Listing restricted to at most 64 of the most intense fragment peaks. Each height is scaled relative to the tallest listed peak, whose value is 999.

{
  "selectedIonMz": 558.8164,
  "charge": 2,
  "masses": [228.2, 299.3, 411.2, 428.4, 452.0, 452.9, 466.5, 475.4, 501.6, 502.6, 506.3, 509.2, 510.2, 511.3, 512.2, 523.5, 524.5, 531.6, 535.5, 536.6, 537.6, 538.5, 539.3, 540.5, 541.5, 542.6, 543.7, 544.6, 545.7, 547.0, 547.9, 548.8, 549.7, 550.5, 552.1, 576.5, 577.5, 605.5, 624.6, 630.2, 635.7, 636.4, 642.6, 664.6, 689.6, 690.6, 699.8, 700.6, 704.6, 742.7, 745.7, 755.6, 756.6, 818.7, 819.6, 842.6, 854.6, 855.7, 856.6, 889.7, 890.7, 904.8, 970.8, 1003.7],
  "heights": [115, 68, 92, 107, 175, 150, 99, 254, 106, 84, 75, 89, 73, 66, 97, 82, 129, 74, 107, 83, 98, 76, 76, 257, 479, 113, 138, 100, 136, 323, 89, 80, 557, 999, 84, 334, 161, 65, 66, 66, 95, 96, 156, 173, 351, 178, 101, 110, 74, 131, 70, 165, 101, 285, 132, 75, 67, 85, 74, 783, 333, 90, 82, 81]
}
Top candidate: LNVTLKGEDK
Probability correct: 0.95
Formula: C48H85N13O17; Backbone bonds with an ion: 6 of 9; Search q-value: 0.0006; Observed mass: 1115.618 Da; Order taken from the database: V3-T4, K6-E8
Marked peaks: y5 = 576.5, y6 = 689.6, y8 = 889.7, y9 = 1003.7, b2 = 228.2, b4 = 428.4, b5 = 541.5, b8 = 855.7, b9 = 970.8, b5-H2O = 523.5, b5-NH3 = 524.5, a3 = 299.3, parent-H2O 2+ = 549.7, b5 M+1 = 542.6, y5 M+1 = 577.5, y6 M+1 = 690.6, y8 M+1 = 890.7

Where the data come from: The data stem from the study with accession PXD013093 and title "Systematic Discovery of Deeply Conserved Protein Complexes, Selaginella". The sample derives from Selaginella moellendorffii. Recorded for this sample: run type: fraction series; material: green tissue; extract: native protein extract, size exclusion chromatography; fraction: SEC fraction 06. Digestion enzyme: trypsin. Spectrometer: Orbitrap Fusion Lumos. Fragment masses are of low resolution, good to about 0.5 m/z.